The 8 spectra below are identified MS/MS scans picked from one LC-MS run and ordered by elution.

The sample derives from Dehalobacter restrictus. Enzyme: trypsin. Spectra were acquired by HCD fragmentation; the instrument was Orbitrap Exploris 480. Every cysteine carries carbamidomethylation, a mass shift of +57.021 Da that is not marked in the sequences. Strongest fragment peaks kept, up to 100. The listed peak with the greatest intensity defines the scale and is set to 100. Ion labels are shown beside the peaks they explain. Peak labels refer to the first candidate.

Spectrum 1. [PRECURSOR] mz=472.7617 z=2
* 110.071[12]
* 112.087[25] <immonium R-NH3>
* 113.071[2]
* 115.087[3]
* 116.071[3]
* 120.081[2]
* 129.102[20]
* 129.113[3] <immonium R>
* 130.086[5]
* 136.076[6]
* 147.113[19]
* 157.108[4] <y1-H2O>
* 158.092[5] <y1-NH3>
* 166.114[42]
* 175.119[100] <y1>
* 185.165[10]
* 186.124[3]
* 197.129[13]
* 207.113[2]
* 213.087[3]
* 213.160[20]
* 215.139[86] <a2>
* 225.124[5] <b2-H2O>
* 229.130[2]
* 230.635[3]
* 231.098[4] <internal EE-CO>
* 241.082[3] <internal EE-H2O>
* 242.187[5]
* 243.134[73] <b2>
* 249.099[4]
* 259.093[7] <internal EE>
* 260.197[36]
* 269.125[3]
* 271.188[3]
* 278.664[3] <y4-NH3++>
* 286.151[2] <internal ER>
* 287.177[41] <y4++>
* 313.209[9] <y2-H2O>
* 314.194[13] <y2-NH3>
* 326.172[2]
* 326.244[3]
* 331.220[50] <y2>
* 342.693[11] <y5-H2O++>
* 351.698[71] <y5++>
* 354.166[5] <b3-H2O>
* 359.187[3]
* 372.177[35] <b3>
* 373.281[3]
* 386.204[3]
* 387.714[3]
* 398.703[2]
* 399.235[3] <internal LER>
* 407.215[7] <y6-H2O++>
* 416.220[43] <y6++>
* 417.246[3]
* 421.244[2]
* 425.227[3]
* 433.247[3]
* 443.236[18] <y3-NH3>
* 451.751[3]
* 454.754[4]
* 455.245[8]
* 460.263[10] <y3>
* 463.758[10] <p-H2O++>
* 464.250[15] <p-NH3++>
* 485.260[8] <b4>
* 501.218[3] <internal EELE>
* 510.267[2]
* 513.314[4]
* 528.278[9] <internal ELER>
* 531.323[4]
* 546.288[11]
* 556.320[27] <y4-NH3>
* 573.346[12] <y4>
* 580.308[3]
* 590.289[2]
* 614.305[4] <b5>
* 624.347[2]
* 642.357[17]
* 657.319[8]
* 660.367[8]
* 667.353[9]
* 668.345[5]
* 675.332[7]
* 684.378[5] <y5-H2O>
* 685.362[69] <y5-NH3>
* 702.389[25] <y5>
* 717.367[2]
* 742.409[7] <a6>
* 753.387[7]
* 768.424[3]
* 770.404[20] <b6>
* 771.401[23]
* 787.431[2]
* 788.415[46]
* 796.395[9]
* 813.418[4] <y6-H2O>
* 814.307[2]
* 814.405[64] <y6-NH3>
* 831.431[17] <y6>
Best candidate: LEELERR
Probability correct: 0.99
PTMs: none
Protein match: CoA ester lyase (GQ588_06385, A0A857DIJ0)
Organism: Dehalobacter restrictus
Stretches of unproven order: none

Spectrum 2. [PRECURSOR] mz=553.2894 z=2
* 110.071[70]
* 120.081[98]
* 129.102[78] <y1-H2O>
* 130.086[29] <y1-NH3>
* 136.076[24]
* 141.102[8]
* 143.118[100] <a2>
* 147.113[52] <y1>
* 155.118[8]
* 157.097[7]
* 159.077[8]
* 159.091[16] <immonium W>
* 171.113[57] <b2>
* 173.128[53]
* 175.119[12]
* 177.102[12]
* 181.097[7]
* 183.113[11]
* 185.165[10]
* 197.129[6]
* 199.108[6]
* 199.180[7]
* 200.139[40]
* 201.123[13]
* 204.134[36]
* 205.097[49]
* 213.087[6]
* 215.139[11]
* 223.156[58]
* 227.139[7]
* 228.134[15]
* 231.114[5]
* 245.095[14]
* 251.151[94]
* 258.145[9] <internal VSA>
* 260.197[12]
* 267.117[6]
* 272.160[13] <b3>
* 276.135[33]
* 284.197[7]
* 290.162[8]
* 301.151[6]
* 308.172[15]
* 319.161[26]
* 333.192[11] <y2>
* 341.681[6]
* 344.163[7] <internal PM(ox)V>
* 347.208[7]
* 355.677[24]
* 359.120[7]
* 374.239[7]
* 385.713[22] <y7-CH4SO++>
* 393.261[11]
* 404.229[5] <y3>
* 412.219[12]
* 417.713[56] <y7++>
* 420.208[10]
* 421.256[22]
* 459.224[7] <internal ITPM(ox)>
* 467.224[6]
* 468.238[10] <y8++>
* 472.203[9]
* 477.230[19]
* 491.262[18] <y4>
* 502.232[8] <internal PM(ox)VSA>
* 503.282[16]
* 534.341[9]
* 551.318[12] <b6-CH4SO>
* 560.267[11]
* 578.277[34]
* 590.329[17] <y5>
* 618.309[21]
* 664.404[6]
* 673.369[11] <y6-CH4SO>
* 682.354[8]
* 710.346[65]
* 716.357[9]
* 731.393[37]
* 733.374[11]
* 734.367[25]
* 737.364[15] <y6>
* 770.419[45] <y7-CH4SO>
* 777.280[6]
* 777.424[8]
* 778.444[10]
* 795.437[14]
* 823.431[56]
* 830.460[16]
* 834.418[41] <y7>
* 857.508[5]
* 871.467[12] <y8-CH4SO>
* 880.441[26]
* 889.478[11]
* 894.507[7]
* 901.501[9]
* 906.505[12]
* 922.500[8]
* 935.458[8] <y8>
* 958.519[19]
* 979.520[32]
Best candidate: GITPM(ox)VSAWK
Probability correct: 0.99
PTMs: oxidation on M5
Protein match: Isocitrate dehydrogenase [NADP] (GQ588_09790, A0A857DJC6)
Organism: Dehalobacter restrictus
Stretches of unproven order: G1-I2

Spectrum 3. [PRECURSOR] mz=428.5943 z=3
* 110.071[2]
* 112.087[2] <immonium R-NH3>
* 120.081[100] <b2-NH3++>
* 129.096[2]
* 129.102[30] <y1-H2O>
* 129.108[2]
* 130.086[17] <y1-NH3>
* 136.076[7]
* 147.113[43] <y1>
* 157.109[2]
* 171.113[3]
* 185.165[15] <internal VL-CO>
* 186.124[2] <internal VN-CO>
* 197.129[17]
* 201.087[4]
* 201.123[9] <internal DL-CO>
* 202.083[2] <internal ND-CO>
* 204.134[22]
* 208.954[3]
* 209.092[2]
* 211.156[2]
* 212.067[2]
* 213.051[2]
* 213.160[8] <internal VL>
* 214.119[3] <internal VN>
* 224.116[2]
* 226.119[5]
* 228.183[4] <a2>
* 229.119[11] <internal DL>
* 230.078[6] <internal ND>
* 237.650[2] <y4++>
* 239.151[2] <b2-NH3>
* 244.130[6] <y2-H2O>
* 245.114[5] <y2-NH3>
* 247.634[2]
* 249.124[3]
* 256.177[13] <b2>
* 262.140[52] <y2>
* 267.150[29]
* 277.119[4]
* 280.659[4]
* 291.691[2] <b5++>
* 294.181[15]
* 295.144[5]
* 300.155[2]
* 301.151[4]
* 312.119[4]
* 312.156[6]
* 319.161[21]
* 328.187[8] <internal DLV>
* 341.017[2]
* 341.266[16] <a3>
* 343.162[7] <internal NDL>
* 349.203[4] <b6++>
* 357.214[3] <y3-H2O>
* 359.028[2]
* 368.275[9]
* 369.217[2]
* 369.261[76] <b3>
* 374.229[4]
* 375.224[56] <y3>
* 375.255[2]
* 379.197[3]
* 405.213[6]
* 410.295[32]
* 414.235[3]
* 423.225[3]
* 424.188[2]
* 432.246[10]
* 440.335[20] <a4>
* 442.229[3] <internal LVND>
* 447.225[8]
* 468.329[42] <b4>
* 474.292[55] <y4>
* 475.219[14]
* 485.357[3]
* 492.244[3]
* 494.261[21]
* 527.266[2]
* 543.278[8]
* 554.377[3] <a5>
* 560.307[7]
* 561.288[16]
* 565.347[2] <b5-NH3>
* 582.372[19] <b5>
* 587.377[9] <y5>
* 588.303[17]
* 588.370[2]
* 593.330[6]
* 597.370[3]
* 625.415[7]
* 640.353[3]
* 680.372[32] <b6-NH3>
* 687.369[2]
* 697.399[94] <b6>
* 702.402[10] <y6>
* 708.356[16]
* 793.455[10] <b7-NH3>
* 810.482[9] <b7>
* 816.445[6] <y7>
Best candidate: RVLVNDLVLDK
Probability correct: 0.99
PTMs: none
Protein match: Isoleucine--tRNA ligase (ileS, A0A857DG91)
Organism: Dehalobacter restrictus
Stretches of unproven order: R1-V2

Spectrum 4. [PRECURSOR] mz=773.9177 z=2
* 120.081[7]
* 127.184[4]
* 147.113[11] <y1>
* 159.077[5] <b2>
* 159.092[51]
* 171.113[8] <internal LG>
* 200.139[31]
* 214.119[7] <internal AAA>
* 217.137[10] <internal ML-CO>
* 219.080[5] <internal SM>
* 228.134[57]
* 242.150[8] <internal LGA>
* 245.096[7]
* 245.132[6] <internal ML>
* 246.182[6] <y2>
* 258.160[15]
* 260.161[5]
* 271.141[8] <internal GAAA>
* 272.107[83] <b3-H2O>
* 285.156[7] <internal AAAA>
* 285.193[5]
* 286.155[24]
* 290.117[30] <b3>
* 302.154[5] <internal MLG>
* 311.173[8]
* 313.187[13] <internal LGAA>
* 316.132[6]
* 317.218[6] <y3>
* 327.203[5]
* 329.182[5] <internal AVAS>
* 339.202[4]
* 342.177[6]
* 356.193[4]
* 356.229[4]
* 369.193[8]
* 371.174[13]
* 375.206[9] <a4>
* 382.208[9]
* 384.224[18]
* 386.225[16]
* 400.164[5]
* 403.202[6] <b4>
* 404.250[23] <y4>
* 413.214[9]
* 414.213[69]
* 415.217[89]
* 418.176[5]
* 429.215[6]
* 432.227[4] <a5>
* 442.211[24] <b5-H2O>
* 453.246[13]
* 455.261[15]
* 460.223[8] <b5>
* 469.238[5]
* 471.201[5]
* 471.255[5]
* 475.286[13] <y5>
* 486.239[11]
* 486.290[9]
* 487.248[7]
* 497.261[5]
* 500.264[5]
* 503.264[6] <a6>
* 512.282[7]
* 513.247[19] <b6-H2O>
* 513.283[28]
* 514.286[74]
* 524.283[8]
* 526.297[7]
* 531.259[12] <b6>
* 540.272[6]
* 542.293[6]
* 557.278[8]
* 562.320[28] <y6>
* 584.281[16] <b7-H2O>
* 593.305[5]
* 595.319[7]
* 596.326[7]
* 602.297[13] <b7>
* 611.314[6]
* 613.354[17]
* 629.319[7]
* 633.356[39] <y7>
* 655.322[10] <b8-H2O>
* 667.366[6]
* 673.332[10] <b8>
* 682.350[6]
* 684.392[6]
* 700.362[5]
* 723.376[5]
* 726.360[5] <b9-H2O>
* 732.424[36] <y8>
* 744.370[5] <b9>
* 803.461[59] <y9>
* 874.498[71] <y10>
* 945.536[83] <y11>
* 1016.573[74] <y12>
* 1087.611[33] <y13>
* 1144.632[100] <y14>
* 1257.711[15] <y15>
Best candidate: ASMLGAAAAAVASASAVK
Probability correct: 0.99
PTMs: none
Protein match: Reductive dehalogenase (GQ588_12255, A0A857DJ41)
Organism: Dehalobacter restrictus
Stretches of unproven order: A1-S2

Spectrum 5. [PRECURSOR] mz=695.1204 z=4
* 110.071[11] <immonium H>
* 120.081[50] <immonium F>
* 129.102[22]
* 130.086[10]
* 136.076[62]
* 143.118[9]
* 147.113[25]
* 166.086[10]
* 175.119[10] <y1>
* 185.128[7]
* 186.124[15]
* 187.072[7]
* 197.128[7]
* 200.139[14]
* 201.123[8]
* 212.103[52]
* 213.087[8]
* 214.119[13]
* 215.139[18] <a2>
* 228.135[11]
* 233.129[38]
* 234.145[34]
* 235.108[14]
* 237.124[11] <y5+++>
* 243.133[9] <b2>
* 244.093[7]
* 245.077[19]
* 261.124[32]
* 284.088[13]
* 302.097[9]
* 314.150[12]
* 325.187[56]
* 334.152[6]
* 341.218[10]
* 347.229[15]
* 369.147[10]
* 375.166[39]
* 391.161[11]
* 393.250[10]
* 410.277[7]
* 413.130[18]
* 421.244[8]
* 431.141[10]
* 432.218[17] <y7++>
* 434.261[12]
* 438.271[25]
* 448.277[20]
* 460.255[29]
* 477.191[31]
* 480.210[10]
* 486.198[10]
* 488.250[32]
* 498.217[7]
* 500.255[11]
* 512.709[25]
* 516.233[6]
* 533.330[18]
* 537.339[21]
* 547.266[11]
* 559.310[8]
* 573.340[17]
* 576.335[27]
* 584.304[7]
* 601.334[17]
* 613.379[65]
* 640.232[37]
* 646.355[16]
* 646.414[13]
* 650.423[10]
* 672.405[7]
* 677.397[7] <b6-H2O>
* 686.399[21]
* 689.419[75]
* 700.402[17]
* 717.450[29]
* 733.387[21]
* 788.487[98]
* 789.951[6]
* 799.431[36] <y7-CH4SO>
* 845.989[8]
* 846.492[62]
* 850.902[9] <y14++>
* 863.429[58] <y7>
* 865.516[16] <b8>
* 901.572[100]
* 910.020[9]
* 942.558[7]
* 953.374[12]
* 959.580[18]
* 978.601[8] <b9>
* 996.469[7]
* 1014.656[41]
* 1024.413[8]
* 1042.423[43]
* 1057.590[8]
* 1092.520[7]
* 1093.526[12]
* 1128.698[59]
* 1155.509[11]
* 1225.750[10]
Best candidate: EINKPLIGIVNSFNEFVPGHM(ox)HLR
Probability correct: 0.90
PTMs: oxidation on M21
Protein match: Dihydroxy-acid dehydratase (ilvD, A0A857DJ01)
Organism: Dehalobacter restrictus
Stretches of unproven order: E1-I2, N3-G8, N11-V17, P18-G19, H20-L23
Probably co-isolated: YPNLLVIQTLSK [z=2] - 147.11 y1 | 234.15 y2 | 261.12 b2 | 347.23 y3 | 375.17 b3 | 448.28 y4 | 488.25 b4 | 576.34 y5 | 601.33 b5 | 689.42 y6 | 700.40 b6 | 788.49 y7 | 901.57 y8 | 1014.66 y9 | 1128.70 y10 | 1225.75 y11

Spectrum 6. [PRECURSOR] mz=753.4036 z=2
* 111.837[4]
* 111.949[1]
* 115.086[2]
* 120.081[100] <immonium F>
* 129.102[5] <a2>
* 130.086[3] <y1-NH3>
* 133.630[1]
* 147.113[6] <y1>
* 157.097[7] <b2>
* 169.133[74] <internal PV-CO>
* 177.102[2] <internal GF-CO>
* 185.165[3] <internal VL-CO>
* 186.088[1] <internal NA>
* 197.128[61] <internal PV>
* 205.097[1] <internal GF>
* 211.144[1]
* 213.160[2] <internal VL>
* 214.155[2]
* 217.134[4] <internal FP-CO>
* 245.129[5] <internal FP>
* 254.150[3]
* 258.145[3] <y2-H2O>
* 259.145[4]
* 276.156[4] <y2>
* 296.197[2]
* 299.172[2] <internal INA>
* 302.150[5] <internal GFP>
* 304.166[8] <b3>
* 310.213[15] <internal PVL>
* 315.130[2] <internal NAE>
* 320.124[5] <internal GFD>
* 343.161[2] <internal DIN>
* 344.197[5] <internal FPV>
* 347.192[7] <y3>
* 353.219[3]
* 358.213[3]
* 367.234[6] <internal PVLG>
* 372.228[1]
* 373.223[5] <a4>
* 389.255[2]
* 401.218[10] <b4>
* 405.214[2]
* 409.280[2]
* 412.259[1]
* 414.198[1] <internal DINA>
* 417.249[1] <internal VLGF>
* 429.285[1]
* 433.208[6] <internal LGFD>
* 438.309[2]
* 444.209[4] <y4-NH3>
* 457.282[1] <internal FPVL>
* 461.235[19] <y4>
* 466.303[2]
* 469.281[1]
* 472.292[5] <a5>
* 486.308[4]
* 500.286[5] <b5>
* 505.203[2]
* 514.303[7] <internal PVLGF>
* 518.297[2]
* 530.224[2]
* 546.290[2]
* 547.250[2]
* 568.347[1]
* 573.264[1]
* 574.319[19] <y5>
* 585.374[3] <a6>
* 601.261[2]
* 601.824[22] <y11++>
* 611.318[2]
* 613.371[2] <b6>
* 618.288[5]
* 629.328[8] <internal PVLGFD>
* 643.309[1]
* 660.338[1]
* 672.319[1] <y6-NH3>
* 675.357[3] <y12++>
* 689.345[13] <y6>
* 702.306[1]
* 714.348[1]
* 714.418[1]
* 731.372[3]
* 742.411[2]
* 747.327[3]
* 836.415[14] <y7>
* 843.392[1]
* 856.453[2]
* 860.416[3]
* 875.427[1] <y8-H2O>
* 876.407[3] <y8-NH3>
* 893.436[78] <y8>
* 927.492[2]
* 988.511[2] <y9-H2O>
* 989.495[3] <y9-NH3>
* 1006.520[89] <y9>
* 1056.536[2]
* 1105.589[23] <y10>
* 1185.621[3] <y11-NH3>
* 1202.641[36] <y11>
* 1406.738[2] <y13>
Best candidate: VGFPVLGFDINAEK
Probability correct: 0.99
PTMs: none
Protein match: Nucleotide sugar dehydrogenase (GQ588_13375, A0A857DMD6)
Organism: Dehalobacter restrictus
Stretches of unproven order: none

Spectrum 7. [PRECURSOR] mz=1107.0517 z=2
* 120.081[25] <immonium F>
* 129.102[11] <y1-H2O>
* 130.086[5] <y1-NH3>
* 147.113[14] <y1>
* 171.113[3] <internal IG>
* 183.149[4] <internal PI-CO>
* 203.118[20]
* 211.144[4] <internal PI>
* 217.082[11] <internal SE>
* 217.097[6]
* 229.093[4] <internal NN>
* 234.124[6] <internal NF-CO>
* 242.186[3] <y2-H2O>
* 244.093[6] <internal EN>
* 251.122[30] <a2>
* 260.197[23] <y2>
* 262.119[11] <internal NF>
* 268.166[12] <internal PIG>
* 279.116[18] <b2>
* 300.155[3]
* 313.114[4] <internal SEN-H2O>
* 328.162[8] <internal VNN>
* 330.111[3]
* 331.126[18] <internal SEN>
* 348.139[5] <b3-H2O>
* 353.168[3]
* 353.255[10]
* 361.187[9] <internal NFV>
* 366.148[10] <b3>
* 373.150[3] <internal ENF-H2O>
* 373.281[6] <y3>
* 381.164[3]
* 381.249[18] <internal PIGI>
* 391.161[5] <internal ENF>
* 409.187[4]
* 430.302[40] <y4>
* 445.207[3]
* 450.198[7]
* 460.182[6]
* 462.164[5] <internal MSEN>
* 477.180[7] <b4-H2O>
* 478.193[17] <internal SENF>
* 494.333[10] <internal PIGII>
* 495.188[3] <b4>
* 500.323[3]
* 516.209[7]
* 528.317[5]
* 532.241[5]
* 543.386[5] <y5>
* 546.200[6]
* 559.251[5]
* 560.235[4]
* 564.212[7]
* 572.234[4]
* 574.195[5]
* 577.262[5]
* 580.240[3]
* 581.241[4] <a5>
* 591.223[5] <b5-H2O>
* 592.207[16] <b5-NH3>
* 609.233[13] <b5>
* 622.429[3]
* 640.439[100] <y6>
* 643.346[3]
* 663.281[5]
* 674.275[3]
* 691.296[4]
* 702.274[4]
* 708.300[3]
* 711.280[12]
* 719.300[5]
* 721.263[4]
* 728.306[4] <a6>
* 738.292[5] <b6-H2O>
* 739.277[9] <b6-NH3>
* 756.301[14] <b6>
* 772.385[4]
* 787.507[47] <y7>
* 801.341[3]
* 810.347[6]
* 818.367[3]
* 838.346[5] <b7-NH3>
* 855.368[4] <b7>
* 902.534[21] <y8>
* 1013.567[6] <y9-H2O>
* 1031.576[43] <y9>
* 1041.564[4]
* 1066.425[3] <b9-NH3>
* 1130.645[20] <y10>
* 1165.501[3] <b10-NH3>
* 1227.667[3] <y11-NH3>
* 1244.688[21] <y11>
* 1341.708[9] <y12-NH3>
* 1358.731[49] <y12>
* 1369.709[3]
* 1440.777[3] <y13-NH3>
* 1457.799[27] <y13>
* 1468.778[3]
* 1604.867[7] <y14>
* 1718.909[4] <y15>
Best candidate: FMSENFVNNVEDFPIGIIK
Probability correct: 0.99
PTMs: none
Protein match: Aminomethyl transferase family protein (GQ588_06410, A0A857DG85)
Organism: Dehalobacter restrictus
Stretches of unproven order: F1-M2

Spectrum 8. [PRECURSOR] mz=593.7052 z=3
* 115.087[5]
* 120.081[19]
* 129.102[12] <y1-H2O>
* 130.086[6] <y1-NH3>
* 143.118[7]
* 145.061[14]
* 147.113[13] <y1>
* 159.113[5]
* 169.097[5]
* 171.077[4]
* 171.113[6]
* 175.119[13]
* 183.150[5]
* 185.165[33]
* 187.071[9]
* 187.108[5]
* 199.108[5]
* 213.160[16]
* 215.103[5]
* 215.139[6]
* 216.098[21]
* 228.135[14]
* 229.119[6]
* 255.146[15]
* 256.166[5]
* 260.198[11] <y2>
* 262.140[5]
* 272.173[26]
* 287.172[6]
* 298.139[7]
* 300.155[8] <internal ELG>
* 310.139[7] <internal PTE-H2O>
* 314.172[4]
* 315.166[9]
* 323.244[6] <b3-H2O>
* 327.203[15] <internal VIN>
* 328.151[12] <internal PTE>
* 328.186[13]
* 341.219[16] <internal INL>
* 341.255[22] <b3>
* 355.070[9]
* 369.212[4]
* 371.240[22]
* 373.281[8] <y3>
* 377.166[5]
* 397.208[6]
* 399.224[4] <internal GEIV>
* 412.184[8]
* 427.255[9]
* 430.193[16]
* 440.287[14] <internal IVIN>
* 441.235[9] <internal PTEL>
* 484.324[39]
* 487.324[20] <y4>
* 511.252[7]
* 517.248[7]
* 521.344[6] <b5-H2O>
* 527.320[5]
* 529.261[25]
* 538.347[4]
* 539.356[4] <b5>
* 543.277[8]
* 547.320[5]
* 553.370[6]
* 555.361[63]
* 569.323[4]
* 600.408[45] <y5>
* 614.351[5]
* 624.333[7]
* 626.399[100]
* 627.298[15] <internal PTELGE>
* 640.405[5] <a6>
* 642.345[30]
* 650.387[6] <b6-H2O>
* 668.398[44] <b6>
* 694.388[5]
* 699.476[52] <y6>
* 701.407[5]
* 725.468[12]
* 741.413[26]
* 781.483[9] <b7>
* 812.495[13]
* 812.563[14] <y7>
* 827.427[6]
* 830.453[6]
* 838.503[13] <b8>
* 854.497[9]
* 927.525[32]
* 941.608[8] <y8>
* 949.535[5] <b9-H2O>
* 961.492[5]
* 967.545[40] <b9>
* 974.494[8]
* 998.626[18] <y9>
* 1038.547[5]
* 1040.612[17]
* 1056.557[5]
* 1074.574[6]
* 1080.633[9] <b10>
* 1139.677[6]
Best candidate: KLVPTELGEIVINLLK
Probability correct: 0.99
PTMs: none
Protein match: DNA topoisomerase 1 (topA, A0A857DIM6)
Organism: Dehalobacter restrictus
Stretches of unproven order: K1-V3, P4-T5
Probably co-isolated: SGAVDVIVIDSVAALVPR [z=3] - 145.06 b2 | 175.12 y1 | 216.10 b3 | 272.17 y2 | 315.17 b4 | 371.24 y3 | 430.19 b5 | 484.32 y4 | 529.26 b6 | 555.36 y5 | 626.40 y6 | 642.35 b7 | 725.47 y7 | 741.41 b8 | 812.50 y8 | 854.50 b9 | 927.53 y9 | 1040.61 y10 | 1056.56 b11 | 1139.68 y11